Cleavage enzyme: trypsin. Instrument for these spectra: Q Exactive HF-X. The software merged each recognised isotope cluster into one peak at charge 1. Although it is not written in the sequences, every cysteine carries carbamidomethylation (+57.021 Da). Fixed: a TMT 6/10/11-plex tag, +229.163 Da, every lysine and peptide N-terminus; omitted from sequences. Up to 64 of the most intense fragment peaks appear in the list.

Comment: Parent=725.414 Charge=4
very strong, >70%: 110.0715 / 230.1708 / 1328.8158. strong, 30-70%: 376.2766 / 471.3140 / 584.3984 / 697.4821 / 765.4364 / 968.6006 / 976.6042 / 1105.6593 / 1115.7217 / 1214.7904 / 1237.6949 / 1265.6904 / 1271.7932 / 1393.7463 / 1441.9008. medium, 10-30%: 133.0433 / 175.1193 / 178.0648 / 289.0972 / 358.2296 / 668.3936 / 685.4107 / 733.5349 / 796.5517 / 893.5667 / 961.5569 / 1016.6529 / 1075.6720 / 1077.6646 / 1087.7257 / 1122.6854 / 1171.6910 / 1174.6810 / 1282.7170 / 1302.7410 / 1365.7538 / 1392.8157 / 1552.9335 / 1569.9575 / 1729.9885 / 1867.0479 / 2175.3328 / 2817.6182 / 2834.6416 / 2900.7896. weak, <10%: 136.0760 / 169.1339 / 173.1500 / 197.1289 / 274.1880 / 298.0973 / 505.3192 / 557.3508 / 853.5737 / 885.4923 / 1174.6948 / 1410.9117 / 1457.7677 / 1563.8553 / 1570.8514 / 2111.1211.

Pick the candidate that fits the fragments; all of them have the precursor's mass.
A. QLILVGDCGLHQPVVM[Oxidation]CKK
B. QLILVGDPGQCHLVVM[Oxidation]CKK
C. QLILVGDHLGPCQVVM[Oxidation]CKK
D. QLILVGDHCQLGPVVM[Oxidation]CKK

(D)
Count of matched b and y ions: 12 for A, 11 for B, 11 for C and 16 for D.

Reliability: firm
Identified fragments: y8-CH4SO (1328.8158); H immonium (110.0715); intact tag (230.1708); b7 (968.6006); b3 (584.3984); b4 (697.4821); y7-CH4SO (1271.7932); b8 (1105.6593); a9 (1237.6949); b2 (471.3140); y9-CH4SO (1441.9008); b10 (1393.7463); y4-CH4SO (976.6042); y1 (376.2766); b9 (1265.6904); y5-CH4SO (1075.6720); b1 (358.2296); b5 (796.5517); a8 (1077.6646); y11-CH4SO (1729.9885); y8 (1392.8157); y10-CH4SO (1569.9575); y3 (893.5667); a10 (1365.7538); y2 (733.5349); y12-CH4SO (1867.0479); C(cam) immonium (133.0433); y7^2 (668.3936); b12 (1563.8553); b6 (853.5737)